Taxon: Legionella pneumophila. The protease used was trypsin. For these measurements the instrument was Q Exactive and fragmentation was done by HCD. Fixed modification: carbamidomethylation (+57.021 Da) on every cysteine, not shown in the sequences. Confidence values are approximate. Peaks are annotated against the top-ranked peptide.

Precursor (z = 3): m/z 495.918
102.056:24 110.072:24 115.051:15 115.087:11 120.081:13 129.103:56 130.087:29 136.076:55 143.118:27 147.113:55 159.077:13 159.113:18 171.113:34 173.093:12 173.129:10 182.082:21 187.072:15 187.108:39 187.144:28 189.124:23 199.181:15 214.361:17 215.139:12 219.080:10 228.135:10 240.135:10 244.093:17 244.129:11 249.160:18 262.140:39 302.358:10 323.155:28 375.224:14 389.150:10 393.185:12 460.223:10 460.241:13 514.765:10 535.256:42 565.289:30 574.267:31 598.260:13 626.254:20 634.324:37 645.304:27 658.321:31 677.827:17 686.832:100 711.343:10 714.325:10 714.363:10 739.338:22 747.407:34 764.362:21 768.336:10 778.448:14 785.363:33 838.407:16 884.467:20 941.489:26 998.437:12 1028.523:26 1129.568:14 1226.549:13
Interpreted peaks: 147.113 is y1; 262.140 is y2; 375.224 is y3; 535.256 is y4; 634.324 is y5; 747.407 is y6; 884.467 is y7; 941.489 is y8; 1028.523 is y9; 514.765 is y9²⁺; 1129.568 is y10; 565.289 is y10²⁺; 658.321 is y12²⁺; 686.832 is y13²⁺; 171.113 is b2; 228.135 is b3; 739.338 is b8; 129.103 is y1-H2O; 130.087 is y1-NH3; 244.129 is y2-H2O; 677.827 is y13-H2O²⁺; 143.118 is a2; 711.343 is a8; 115.051 is internal GG; 159.077 is internal GE-CO; 187.072 is internal GE; 244.093 is internal GGE; 389.150 is internal CLD; 102.056 is E immonium; 110.072 is H immonium
Suggested sequence: IGGETSGHIVCLDK
Estimated probability: 99%
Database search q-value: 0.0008 | From protein: Phosphoglucosamine mutase (glmM, Q5ZRT4) | Residues: 322-335 | Taxon: Legionella pneumophila | Measured neutral mass: 1484.732 Da | Order taken from the database: none